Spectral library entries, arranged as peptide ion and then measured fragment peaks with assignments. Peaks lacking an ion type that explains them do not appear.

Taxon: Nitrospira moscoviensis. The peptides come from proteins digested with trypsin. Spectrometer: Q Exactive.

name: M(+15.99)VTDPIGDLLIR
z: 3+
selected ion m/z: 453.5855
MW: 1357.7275
* 175.120:480 = y1
* 219.116:240 = a2
* 247.112:283 = b2
* 271.177:152 = y2-17
* 286.140:222 = IGD internal
* 288.205:222 = y2
* 401.289:327 = y3
* 445.175:114 = b4-18
* 463.186:467 = b4
* 514.373:531 = y4
* 560.240:276 = b5
* 686.420:1000 = y6
ID confidence: 0.99

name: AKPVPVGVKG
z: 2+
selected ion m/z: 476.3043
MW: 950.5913
* 70.066:487 = imm P
* 72.082:58 = imm V
* 84.082:431 = imm K-17
* 183.113:108 = b2-17
* 187.108:127 = y2-17
* 200.140:382 = b2
* 204.135:213 = y2
* 254.150:263 = PVG internal
* 278.676:129 = y6^2+
* 294.181:47 = PVP internal
* 325.224:305 = KPV internal
* 353.219:571 = VPVG internal
* 360.225:164 = y4
* 450.270:75 = PVPVG internal
* 481.314:168 = PVGVK internal
* 549.340:98 = PVPVGV internal
* 556.346:1000 = y6
* 655.416:51 = y7
* 752.467:362 = y8
ID confidence: 0.99

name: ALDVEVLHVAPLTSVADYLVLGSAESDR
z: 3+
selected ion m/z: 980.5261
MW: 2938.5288
* 211.145:103 = PL internal
* 215.139:77 = LT internal
* 277.156:75 = YL internal
* 294.183:96 = PLT-18 internal
* 300.156:133 = b3
* 312.193:82 = PLT internal
* 377.180:148 = y3
* 506.221:94 = y4
* 572.826:66 = b11^2+
* 577.258:114 = y5
* 627.337:75 = b6
* 664.290:282 = y6
* 721.312:1000 = y7
* 834.397:499 = y8
* 877.479:89 = b8
* 933.466:357 = y9
* 976.550:225 = b9
* 1046.552:184 = y10
* 1047.584:657 = b10
* 1209.615:74 = y11
* 1257.728:101 = b12
* 1324.643:91 = y12
* 1395.680:105 = y13
* 1427.789:90 = b14-18
* 1730.951:61 = b17
ID confidence: 0.90